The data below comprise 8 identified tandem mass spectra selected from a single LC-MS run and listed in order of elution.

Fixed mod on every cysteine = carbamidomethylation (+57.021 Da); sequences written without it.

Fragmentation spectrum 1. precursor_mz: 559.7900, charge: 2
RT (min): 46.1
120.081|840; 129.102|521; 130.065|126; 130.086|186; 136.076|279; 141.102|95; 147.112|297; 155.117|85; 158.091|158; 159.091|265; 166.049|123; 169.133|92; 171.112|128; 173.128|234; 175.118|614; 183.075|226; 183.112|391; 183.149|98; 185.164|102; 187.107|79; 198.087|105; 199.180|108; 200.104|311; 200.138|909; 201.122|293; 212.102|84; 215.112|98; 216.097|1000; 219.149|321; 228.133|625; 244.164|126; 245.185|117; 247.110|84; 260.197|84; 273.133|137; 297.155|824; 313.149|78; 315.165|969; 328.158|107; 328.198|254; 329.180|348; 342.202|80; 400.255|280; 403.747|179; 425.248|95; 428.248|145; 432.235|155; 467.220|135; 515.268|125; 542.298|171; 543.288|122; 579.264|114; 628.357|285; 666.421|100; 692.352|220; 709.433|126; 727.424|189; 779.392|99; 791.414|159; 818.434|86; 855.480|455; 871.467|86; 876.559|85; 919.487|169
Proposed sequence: AQQVLM[Oxidation]WAR, firm
Fragment assignments:
120.081|840 [unassigned]; 129.102|521 [unassigned]; 130.065|126 [unassigned]; 130.086|186 [unassigned]; 136.076|279 [unassigned]; 141.102|95 [unassigned]; 147.112|297 [unassigned]; 155.117|85 [unassigned]; 158.091|158 [y(1)-NH3]; 159.091|265 [imm W]; 166.049|123 [unassigned]; 169.133|92 [unassigned]; 171.112|128 [unassigned]; 173.128|234 [unassigned]; 175.118|614 [y(1)]; 183.075|226 [b(2)-NH3]; 183.112|391 [unassigned]; 183.149|98 [unassigned]; 185.164|102 [unassigned]; 187.107|79 [unassigned]; 198.087|105 [unassigned]; 199.180|108 [unassigned]; 200.104|311 [b(2)]; 200.138|909 [unassigned]; 201.122|293 [unassigned]; 212.102|84 [unassigned]; 215.112|98 [unassigned]; 216.097|1000 [unassigned]; 219.149|321 [unassigned]; 228.133|625 [unassigned]; 244.164|126 [unassigned]; 245.185|117 [unassigned]; 247.110|84 [unassigned]; 260.197|84 [unassigned]; 273.133|137 [unassigned]; 297.155|824 [unassigned]; 313.149|78 [unassigned]; 315.165|969 [unassigned]; 328.158|107 [b(3)]; 328.198|254 [unassigned]; 329.180|348 [unassigned]; 342.202|80 [unassigned]; 400.255|280 [unassigned]; 403.747|179 [unassigned]; 425.248|95 [unassigned]; 428.248|145 [unassigned]; 432.235|155 [y(3)]; 467.220|135 [unassigned]; 515.268|125 [y(4)-CH4SO]; 542.298|171 [unassigned]; 543.288|122 [unassigned]; 579.264|114 [y(4)]; 628.357|285 [y(5)-CH4SO]; 666.421|100 [unassigned]; 692.352|220 [y(5)]; 709.433|126 [unassigned]; 727.424|189 [y(6)-CH4SO]; 779.392|99 [unassigned]; 791.414|159 [y(6)]; 818.434|86 [unassigned]; 855.480|455 [y(7)-CH4SO]; 871.467|86 [unassigned]; 876.559|85 [unassigned]; 919.487|169 [y(7)]

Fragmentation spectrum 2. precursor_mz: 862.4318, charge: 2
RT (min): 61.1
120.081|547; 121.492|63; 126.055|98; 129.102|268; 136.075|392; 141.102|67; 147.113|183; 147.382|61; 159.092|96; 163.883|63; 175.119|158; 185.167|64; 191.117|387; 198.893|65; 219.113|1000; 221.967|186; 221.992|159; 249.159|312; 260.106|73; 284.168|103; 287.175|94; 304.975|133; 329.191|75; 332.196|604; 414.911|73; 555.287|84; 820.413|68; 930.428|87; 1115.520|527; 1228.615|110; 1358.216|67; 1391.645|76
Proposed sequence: AFLYLGQNNFAEAHK selected as M+1, firm
Fragment assignments:
120.081|547 [imm F]; 121.492|63 [unassigned]; 126.055|98 [unassigned]; 129.102|268 [y(1)-H2O]; 136.075|392 [imm Y]; 141.102|67 [unassigned]; 147.113|183 [y(1)]; 147.382|61 [unassigned]; 159.092|96 [unassigned]; 163.883|63 [unassigned]; 175.119|158 [unassigned]; 185.167|64 [unassigned]; 191.117|387 [a(2)]; 198.893|65 [unassigned]; 219.113|1000 [b(2)]; 221.967|186 [unassigned]; 221.992|159 [unassigned]; 249.159|312 [unassigned]; 260.106|73 [unassigned]; 284.168|103 [y(2)]; 287.175|94 [unassigned]; 304.975|133 [unassigned]; 329.191|75 [unassigned]; 332.196|604 [b(3)]; 414.911|73 [unassigned]; 555.287|84 [y(5)]; 820.413|68 [unassigned]; 930.428|87 [y(8)]; 1115.520|527 [y(10)]; 1228.615|110 [y(11)]; 1358.216|67 [unassigned]; 1391.645|76 [y(12)]

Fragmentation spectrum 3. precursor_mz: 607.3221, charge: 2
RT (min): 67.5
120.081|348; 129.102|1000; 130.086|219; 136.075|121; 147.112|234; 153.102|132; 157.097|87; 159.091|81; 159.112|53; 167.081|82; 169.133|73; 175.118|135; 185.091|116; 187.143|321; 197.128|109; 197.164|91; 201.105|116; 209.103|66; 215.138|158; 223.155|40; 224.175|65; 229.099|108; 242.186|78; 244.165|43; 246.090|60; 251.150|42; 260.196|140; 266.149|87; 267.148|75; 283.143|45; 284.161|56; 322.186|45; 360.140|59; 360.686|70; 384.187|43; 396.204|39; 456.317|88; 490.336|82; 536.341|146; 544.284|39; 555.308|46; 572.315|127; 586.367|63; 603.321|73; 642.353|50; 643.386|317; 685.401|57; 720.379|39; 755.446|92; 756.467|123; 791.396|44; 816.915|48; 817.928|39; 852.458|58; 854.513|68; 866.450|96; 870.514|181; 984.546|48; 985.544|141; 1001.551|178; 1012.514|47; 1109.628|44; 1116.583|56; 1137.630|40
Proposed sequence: PMMVLQLPER, good
Fragment assignments:
120.081|348 [unassigned]; 129.102|1000 [unassigned]; 130.086|219 [unassigned]; 136.075|121 [unassigned]; 147.112|234 [unassigned]; 153.102|132 [unassigned]; 157.097|87 [unassigned]; 159.091|81 [unassigned]; 159.112|53 [unassigned]; 167.081|82 [unassigned]; 169.133|73 [unassigned]; 175.118|135 [y(1)]; 185.091|116 [unassigned]; 187.143|321 [unassigned]; 197.128|109 [unassigned]; 197.164|91 [unassigned]; 201.105|116 [a(2)]; 209.103|66 [unassigned]; 215.138|158 [unassigned]; 223.155|40 [unassigned]; 224.175|65 [unassigned]; 229.099|108 [b(2)]; 242.186|78 [unassigned]; 244.165|43 [unassigned]; 246.090|60 [unassigned]; 251.150|42 [unassigned]; 260.196|140 [unassigned]; 266.149|87 [unassigned]; 267.148|75 [unassigned]; 283.143|45 [unassigned]; 284.161|56 [unassigned]; 322.186|45 [unassigned]; 360.140|59 [b(3)]; 360.686|70 [unassigned]; 384.187|43 [y(3)-NH3]; 396.204|39 [unassigned]; 456.317|88 [unassigned]; 490.336|82 [unassigned]; 536.341|146 [unassigned]; 544.284|39 [unassigned]; 555.308|46 [unassigned]; 572.315|127 [unassigned]; 586.367|63 [unassigned]; 603.321|73 [unassigned]; 642.353|50 [y(5)]; 643.386|317 [unassigned]; 685.401|57 [unassigned]; 720.379|39 [unassigned]; 755.446|92 [y(6)]; 756.467|123 [unassigned]; 791.396|44 [unassigned]; 816.915|48 [unassigned]; 817.928|39 [unassigned]; 852.458|58 [unassigned]; 854.513|68 [y(7)]; 866.450|96 [unassigned]; 870.514|181 [unassigned]; 984.546|48 [unassigned]; 985.544|141 [y(8)]; 1001.551|178 [unassigned]; 1012.514|47 [unassigned]; 1109.628|44 [unassigned]; 1116.583|56 [y(9)]; 1137.630|40 [unassigned]

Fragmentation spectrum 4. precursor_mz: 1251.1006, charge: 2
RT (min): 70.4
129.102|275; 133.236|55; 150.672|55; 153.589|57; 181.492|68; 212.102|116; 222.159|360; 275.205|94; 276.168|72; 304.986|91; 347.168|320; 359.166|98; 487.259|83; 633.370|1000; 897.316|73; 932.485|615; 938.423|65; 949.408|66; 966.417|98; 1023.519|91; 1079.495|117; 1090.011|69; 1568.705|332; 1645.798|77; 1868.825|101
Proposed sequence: FQAMYTSHLFNLDPSDPNFKK selected as M+1, good
Fragment assignments:
129.102|275 [y(1)-H2O]; 133.236|55 [unassigned]; 150.672|55 [unassigned]; 153.589|57 [unassigned]; 181.492|68 [unassigned]; 212.102|116 [int. PN]; 222.159|360 [unassigned]; 275.205|94 [y(2)]; 276.168|72 [int. FK]; 304.986|91 [unassigned]; 347.168|320 [b(3)]; 359.166|98 [unassigned]; 487.259|83 [unassigned]; 633.370|1000 [y(5)]; 897.316|73 [unassigned]; 932.485|615 [y(8)]; 938.423|65 [a(8)]; 949.408|66 [unassigned]; 966.417|98 [b(8)]; 1023.519|91 [unassigned]; 1079.495|117 [b(9)]; 1090.011|69 [unassigned]; 1568.705|332 [b(13)]; 1645.798|77 [unassigned]; 1868.825|101 [unassigned]

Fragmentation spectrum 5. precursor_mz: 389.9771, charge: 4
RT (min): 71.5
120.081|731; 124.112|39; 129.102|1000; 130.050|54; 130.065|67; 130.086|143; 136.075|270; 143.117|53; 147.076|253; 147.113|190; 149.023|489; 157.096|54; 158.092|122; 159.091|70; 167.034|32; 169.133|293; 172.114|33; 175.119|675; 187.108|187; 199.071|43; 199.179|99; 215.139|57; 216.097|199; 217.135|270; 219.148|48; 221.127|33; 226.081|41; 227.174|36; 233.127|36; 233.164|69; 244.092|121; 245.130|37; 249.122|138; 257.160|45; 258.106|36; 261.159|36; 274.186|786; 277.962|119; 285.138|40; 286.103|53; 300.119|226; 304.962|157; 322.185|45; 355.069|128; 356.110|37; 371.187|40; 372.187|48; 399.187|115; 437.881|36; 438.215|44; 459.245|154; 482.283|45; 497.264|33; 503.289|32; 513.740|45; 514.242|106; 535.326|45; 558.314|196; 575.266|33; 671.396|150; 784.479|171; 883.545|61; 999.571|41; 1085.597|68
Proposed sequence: VFKPSDVLLVHFR, firm
Fragment assignments:
120.081|731 [imm F]; 124.112|39 [unassigned]; 129.102|1000 [unassigned]; 130.050|54 [unassigned]; 130.065|67 [unassigned]; 130.086|143 [unassigned]; 136.075|270 [unassigned]; 143.117|53 [unassigned]; 147.076|253 [unassigned]; 147.113|190 [unassigned]; 149.023|489 [unassigned]; 157.096|54 [unassigned]; 158.092|122 [y(1)-NH3]; 159.091|70 [unassigned]; 167.034|32 [unassigned]; 169.133|293 [unassigned]; 172.114|33 [unassigned]; 175.119|675 [y(1)]; 187.108|187 [unassigned]; 199.071|43 [unassigned]; 199.179|99 [unassigned]; 215.139|57 [unassigned]; 216.097|199 [unassigned]; 217.135|270 [unassigned]; 219.148|48 [a(2)]; 221.127|33 [unassigned]; 226.081|41 [unassigned]; 227.174|36 [unassigned]; 233.127|36 [unassigned]; 233.164|69 [unassigned]; 244.092|121 [unassigned]; 245.130|37 [unassigned]; 249.122|138 [unassigned]; 257.160|45 [unassigned]; 258.106|36 [unassigned]; 261.159|36 [unassigned]; 274.186|786 [unassigned]; 277.962|119 [unassigned]; 285.138|40 [unassigned]; 286.103|53 [unassigned]; 300.119|226 [int. PSD]; 304.962|157 [unassigned]; 322.185|45 [y(2)]; 355.069|128 [unassigned]; 356.110|37 [unassigned]; 371.187|40 [unassigned]; 372.187|48 [unassigned]; 399.187|115 [int. PSDV]; 437.881|36 [unassigned]; 438.215|44 [unassigned]; 459.245|154 [y(3)]; 482.283|45 [unassigned]; 497.264|33 [unassigned]; 503.289|32 [unassigned]; 513.740|45 [unassigned]; 514.242|106 [unassigned]; 535.326|45 [unassigned]; 558.314|196 [y(4)]; 575.266|33 [unassigned]; 671.396|150 [y(5)]; 784.479|171 [y(6)]; 883.545|61 [y(7)]; 999.571|41 [b(9)]; 1085.597|68 [y(9)]

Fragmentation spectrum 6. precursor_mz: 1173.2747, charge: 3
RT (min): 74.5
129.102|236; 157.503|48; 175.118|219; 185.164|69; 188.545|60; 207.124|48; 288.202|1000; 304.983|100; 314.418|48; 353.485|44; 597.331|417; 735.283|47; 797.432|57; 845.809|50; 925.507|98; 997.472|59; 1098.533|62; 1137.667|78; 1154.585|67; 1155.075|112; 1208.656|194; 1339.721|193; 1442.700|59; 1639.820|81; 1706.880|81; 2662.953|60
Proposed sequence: KTLSGFSSTSVLPHTGYIYHSDIVQSLPPDLR selected as M+2, good
Fragment assignments:
129.102|236 [unassigned]; 157.503|48 [unassigned]; 175.118|219 [y(1)]; 185.164|69 [unassigned]; 188.545|60 [unassigned]; 207.124|48 [b(4)-NH3^2]; 288.202|1000 [y(2)]; 304.983|100 [unassigned]; 314.418|48 [unassigned]; 353.485|44 [unassigned]; 597.331|417 [y(5)]; 735.283|47 [unassigned]; 797.432|57 [unassigned]; 845.809|50 [unassigned]; 925.507|98 [y(8)]; 997.472|59 [unassigned]; 1098.533|62 [unassigned]; 1137.667|78 [y(10)]; 1154.585|67 [y(20)^2]; 1155.075|112 [unassigned]; 1208.656|194 [b(12)]; 1339.721|193 [y(12)]; 1442.700|59 [unassigned]; 1639.820|81 [y(14)]; 1706.880|81 [unassigned]; 2662.953|60 [unassigned]

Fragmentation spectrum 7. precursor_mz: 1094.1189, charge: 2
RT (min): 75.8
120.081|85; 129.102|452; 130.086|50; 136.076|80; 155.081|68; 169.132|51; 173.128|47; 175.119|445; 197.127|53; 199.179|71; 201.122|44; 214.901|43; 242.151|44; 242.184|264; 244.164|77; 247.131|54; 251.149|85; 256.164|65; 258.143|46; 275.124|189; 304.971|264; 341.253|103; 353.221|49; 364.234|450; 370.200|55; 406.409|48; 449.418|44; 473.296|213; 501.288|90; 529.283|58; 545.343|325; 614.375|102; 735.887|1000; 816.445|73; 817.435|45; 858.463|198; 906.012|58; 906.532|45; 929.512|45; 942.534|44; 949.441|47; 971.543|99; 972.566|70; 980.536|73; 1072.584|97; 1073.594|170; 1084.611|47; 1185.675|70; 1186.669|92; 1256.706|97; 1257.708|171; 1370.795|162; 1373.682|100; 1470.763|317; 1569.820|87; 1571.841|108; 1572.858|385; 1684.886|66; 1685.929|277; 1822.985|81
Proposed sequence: LLHHLSDLALTLPTDAVSIR selected as M+2, firm
Fragment assignments:
120.081|85 [unassigned]; 129.102|452 [unassigned]; 130.086|50 [unassigned]; 136.076|80 [unassigned]; 155.081|68 [unassigned]; 169.132|51 [unassigned]; 173.128|47 [unassigned]; 175.119|445 [y(1)]; 197.127|53 [unassigned]; 199.179|71 [a(2)]; 201.122|44 [unassigned]; 214.901|43 [unassigned]; 242.151|44 [unassigned]; 242.184|264 [unassigned]; 244.164|77 [unassigned]; 247.131|54 [unassigned]; 251.149|85 [unassigned]; 256.164|65 [unassigned]; 258.143|46 [int. AVS]; 275.124|189 [unassigned]; 304.971|264 [unassigned]; 341.253|103 [unassigned]; 353.221|49 [unassigned]; 364.234|450 [b(3)]; 370.200|55 [unassigned]; 406.409|48 [unassigned]; 449.418|44 [unassigned]; 473.296|213 [a(4)]; 501.288|90 [b(4)]; 529.283|58 [unassigned]; 545.343|325 [y(5)]; 614.375|102 [b(5)]; 735.887|1000 [unassigned]; 816.445|73 [b(7)]; 817.435|45 [unassigned]; 858.463|198 [y(8)]; 906.012|58 [b(17)^2]; 906.532|45 [unassigned]; 929.512|45 [b(8)]; 942.534|44 [unassigned]; 949.441|47 [unassigned]; 971.543|99 [y(9)]; 972.566|70 [unassigned]; 980.536|73 [unassigned]; 1072.584|97 [y(10)]; 1073.594|170 [y(10) 13C]; 1084.611|47 [parent-NH3^2]; 1185.675|70 [y(11)]; 1186.669|92 [y(11) 13C]; 1256.706|97 [y(12)]; 1257.708|171 [y(12) 13C]; 1370.795|162 [unassigned]; 1373.682|100 [unassigned]; 1470.763|317 [unassigned]; 1569.820|87 [unassigned]; 1571.841|108 [y(15)]; 1572.858|385 [unassigned]; 1684.886|66 [unassigned]; 1685.929|277 [unassigned]; 1822.985|81 [unassigned]

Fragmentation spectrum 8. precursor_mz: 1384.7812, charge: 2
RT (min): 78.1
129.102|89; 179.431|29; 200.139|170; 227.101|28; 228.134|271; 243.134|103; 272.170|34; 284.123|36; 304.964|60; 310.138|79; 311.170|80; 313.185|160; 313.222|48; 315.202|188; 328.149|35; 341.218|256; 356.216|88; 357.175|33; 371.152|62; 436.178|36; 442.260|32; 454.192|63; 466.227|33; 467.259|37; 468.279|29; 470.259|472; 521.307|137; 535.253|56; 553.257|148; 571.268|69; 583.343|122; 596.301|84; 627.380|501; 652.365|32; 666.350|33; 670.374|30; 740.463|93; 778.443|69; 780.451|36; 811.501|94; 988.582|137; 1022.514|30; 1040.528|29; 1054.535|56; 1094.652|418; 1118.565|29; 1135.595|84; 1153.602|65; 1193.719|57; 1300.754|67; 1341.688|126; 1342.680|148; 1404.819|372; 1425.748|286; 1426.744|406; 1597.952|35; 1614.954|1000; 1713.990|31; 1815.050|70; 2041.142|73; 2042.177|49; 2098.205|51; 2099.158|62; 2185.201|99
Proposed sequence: NLLEISGPETVPLPNVPSVALPSKPAK selected as M+1, firm
Fragment assignments:
129.102|89 [y(1)-H2O]; 179.431|29 [unassigned]; 200.139|170 [a(2)]; 227.101|28 [int. PE]; 228.134|271 [b(2)]; 243.134|103 [int. LE]; 272.170|34 [unassigned]; 284.123|36 [int. GPE]; 304.964|60 [unassigned]; 310.138|79 [int. PET-H2O]; 311.170|80 [int. PNV]; 313.185|160 [int. PSK]; 313.222|48 [a(3)]; 315.202|188 [y(3)]; 328.149|35 [int. PET]; 341.218|256 [b(3)]; 356.216|88 [int. LLE]; 357.175|33 [unassigned]; 371.152|62 [int. SGPE]; 436.178|36 [unassigned]; 442.260|32 [unassigned]; 454.192|63 [unassigned]; 466.227|33 [unassigned]; 467.259|37 [unassigned]; 468.279|29 [int. PSVAL]; 470.259|472 [b(4)]; 521.307|137 [int. PLPNV]; 535.253|56 [unassigned]; 553.257|148 [unassigned]; 571.268|69 [unassigned]; 583.343|122 [b(5)]; 596.301|84 [unassigned]; 627.380|501 [y(6)]; 652.365|32 [b(6)-H2O]; 666.350|33 [unassigned]; 670.374|30 [b(6)]; 740.463|93 [y(7)]; 778.443|69 [unassigned]; 780.451|36 [unassigned]; 811.501|94 [y(8)]; 988.582|137 [unassigned]; 1022.514|30 [unassigned]; 1040.528|29 [unassigned]; 1054.535|56 [b(10)]; 1094.652|418 [y(11)]; 1118.565|29 [unassigned]; 1135.595|84 [b(11)-H2O]; 1153.602|65 [b(11)]; 1193.719|57 [y(12)]; 1300.754|67 [unassigned]; 1341.688|126 [unassigned]; 1342.680|148 [unassigned]; 1404.819|372 [y(14)]; 1425.748|286 [unassigned]; 1426.744|406 [unassigned]; 1597.952|35 [unassigned]; 1614.954|1000 [y(16)]; 1713.990|31 [unassigned]; 1815.050|70 [unassigned]; 2041.142|73 [unassigned]; 2042.177|49 [unassigned]; 2098.205|51 [unassigned]; 2099.158|62 [unassigned]; 2185.201|99 [y(22)]

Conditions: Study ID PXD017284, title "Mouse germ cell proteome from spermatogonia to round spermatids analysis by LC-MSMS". The material is from Mus musculus. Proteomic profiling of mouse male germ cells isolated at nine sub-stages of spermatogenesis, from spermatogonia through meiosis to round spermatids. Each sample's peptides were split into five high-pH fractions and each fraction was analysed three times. Conditions of this sample: material: male germ cells; fraction: fraction 5. Peptides were produced with trypsin as the protease. Instrument used: Q Exactive HF. Fragmentation used: HCD.